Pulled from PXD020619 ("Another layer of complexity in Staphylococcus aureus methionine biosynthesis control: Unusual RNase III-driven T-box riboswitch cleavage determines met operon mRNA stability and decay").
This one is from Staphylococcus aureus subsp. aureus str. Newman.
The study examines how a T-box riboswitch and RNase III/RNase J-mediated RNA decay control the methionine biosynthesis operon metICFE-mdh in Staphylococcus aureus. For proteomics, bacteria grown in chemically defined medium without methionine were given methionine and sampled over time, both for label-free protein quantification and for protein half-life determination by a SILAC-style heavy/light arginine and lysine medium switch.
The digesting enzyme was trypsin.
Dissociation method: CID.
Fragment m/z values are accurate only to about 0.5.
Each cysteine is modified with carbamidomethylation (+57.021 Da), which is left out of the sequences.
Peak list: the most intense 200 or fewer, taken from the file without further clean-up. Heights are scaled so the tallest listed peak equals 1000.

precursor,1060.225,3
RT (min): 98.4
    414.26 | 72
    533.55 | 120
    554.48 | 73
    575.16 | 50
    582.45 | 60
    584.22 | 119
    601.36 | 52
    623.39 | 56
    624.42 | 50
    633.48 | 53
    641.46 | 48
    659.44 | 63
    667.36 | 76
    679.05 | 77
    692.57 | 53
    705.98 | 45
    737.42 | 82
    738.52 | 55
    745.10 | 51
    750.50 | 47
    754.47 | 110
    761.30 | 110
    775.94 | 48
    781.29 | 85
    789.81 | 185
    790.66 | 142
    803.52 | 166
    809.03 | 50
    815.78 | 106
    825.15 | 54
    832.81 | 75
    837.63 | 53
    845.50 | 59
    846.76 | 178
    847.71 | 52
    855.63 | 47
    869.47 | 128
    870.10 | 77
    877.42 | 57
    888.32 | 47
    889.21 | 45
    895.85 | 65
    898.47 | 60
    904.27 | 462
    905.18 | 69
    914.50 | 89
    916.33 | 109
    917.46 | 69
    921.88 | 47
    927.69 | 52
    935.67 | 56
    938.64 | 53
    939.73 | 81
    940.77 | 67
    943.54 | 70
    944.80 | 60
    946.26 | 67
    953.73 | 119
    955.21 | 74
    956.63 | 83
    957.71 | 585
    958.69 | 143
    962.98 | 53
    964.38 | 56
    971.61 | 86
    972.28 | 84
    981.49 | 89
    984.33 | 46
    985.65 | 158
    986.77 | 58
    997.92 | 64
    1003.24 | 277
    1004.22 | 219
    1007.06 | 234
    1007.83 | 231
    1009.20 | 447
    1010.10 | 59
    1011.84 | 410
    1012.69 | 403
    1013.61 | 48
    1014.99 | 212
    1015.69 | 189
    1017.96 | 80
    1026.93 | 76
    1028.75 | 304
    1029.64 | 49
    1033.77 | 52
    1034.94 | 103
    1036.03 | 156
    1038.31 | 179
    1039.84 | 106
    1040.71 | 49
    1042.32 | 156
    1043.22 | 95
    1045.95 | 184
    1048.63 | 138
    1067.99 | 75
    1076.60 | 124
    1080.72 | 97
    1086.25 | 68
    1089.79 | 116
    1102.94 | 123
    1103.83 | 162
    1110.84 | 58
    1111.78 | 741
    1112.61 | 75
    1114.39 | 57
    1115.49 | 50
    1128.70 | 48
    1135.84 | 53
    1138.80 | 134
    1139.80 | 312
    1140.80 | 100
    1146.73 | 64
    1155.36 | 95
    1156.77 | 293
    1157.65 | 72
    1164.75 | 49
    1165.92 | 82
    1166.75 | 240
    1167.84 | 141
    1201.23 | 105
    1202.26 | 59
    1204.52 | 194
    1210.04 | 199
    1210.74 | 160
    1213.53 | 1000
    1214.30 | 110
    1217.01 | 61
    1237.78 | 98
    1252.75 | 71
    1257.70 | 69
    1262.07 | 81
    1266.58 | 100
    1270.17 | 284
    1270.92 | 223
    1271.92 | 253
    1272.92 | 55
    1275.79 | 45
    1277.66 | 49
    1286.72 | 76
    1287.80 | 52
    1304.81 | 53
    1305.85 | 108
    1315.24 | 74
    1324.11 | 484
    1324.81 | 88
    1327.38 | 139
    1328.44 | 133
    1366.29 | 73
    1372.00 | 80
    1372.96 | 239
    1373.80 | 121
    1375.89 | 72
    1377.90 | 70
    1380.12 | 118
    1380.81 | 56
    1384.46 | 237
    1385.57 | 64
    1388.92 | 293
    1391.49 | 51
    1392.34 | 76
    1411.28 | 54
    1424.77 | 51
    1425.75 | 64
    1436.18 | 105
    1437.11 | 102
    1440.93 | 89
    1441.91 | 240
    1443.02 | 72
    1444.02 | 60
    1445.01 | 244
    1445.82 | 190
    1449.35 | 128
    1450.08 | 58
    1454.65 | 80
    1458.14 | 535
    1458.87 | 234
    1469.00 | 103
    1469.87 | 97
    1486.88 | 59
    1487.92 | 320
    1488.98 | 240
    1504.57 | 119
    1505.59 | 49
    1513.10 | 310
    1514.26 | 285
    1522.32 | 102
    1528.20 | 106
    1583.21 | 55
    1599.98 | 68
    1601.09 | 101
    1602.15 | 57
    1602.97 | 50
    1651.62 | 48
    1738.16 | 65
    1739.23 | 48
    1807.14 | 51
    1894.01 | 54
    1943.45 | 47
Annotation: y4 = 533.55 | b10++ = 584.22 | b6-NH3 = 737.42 | b6 = 754.47 | b15++ = 846.76 | b16++ = 904.27 | y8-H2O = 939.73 | y8 = 957.71 | y8 isotope = 958.69 | y17++ = 971.61 | y18++ = 1007.06 | b27+++ = 1009.20 | y9 = 1028.75 | y9 isotope = 1029.64 | b20++ = 1111.78 | y20++ = 1114.39 | y10-NH3 = 1139.80 | y10-NH3 isotope = 1140.80 | y10 = 1156.77 | y10 isotope = 1157.65 | y21++ = 1164.75 | b10 = 1166.75 | b10 isotope = 1167.84 | b22++ = 1210.04 | y22++ = 1213.53 | b11 = 1237.78 | b23++ = 1266.58 | y11 = 1271.92 | y11 isotope = 1272.92 | b24++ = 1324.11 | y24++ = 1327.38 | y12 = 1372.96 | y12 isotope = 1373.80 | y25++ = 1384.46 | b13 = 1441.91 | b13 isotope = 1443.02 | b26++ = 1445.01 | y26++ = 1458.14 | y13 = 1487.92 | y13 isotope = 1488.98 | b27++ = 1513.10 | y14 = 1601.09 | y14 isotope = 1602.15 | y15 = 1738.16 | y15 isotope = 1739.23 | b16 = 1807.14
Proposed peptide: K(+8)QFNNNPTTIAGFHLDTDQAPVLDELK(+8)K(+8) (0.99)
Modifications: a heavy SILAC label on K1, a heavy SILAC label on K27 and a heavy SILAC label on K28; Calculated monoisotopic mass: 3177.6521 Da; Backbone bonds with an ion: 21 of 27; Observed mass: 3177.653 Da; Stretches of unproven order: K1-Q2, T9-I10, G12-F13, P21-V22, E25-L26